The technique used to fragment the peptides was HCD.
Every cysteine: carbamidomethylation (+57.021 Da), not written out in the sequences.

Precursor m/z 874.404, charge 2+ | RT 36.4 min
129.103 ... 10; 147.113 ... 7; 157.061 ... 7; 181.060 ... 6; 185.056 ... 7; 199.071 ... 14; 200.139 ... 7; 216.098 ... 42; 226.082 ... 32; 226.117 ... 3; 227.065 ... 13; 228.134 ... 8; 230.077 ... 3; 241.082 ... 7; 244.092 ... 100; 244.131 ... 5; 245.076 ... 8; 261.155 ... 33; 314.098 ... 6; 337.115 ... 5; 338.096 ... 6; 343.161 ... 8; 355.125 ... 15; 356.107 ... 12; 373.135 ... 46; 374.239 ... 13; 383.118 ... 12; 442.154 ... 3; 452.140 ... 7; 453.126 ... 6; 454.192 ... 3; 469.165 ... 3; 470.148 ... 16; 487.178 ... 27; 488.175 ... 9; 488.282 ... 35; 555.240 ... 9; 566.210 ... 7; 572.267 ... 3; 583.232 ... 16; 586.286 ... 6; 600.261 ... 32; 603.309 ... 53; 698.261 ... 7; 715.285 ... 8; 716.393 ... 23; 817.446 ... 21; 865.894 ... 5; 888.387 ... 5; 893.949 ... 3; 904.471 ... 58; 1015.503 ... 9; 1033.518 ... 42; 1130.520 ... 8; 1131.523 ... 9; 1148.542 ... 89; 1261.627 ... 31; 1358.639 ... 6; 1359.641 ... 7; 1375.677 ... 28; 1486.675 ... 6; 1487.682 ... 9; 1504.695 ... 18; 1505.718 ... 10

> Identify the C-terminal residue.
Lysine, written K.

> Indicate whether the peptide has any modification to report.
Nope.

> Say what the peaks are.
147.11 = y1 | 261.16 = y2 | 374.24 = y3 | 488.28 = y4 | 603.31 = y5 | 716.39 = y6 | 817.45 = y7 | 904.47 = y8 | 1033.52 = y9 | 1148.54 = y10 | 1261.63 = y11 | 1375.68 = y12 | 244.09 = b2 | 373.14 = b3 | 487.18 = b4 | 600.26 = b5 | 715.29 = b6 | 129.10 = y1-18 | 244.13 = y2-17 | 586.29 = y5-17 | 1015.50 = y9-18 | 1131.52 = y10-17 | 1358.64 = y12-17 | 1487.68 = y13-17 | 226.08 = b2-18 | 227.07 = b2-17 | 355.13 = b3-18 | 356.11 = b3-17 | 469.17 = b4-18 | 470.15 = b4-17 | 583.23 = b5-17 | 698.26 = b6-17 | 216.10 = a2 | 572.27 = a5 | 865.89 = parent-17^2 | 200.14 = int(NL-28) | 228.13 = int(NL) | 230.08 = int(DN) | 245.08 = int(DE) | 343.16 = int(NLD) | 1359.64 = y12-17 M+1

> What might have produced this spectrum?
#1 NEENLDESTIDNLNK [0.99]

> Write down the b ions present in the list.
b2, b3, b4, b5 and b6.

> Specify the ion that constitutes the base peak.
m/z 244.092 is identified as b2, representing the first 2 residues (NE), charge 1+.